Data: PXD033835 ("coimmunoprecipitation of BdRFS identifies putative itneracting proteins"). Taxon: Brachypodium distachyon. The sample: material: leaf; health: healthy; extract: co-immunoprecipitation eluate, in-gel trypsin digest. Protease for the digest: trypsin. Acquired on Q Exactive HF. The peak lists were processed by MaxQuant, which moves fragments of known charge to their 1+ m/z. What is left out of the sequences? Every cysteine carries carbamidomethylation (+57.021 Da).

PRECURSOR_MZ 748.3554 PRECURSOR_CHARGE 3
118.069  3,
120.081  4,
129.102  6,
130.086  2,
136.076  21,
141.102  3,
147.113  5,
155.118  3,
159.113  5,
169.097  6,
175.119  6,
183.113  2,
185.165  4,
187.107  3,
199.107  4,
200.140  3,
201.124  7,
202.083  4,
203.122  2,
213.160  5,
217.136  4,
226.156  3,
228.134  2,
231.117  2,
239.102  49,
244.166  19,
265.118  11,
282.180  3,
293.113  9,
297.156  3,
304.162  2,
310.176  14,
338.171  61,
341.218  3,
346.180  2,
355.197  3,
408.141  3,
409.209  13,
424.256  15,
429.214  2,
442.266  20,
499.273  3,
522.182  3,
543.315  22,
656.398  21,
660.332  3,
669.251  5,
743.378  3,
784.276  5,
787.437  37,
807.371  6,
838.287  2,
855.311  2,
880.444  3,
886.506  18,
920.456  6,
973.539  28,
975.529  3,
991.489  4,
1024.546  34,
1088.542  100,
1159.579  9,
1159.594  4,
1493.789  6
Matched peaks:
147.113 → y1 +K
244.166 → y2 +P
442.266 → y4 +PT
543.315 → y5 +T
656.398 → y6 +I
787.437 → y7 +M
886.506 → y8 +V
973.539 → y9 +S
293.113 → b2 +YE
408.141 → b3 +D
522.182 → b4 +N
669.251 → b5 +F
784.276 → b6 +D
855.311 → b7 +A
129.102 → y1-H2O
130.086 → y1-NH3
226.156 → y2-H2O
424.256 → y4-H2O
838.287 → b7-NH3
265.118 → a2
346.180 → internal MIT
120.081 → F immonium
136.076 → Y immonium
Hits:
- YEDNFDATSNLSVMITPTPK (prob. 99%)
PTMs: none | Molecular formula: C98H151N23O35S | Calculated mass: 2242.0464 Da | Precursor mass error: -0.9 ppm | Share of listed intensity explained: 39% | Backbone bonds with an ion: 14 of 19 | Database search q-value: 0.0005 | Taxon: Brachypodium distachyon | Residues whose order the peaks leave open: Y1-E2, T8-L11, P17-T18